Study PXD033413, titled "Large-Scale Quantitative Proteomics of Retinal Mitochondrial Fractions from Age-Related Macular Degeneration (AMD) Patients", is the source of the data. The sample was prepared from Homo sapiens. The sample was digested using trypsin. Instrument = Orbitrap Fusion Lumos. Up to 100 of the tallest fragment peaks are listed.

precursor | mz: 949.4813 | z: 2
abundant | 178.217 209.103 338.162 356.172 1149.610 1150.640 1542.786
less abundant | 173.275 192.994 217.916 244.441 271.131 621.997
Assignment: HAFPLSNGQALFAFSYK (confidence 60%)
Peak assignments: 1542.786 = y14 | 209.103 = b2 | 356.172 = b3 | 338.162 = b3-H2O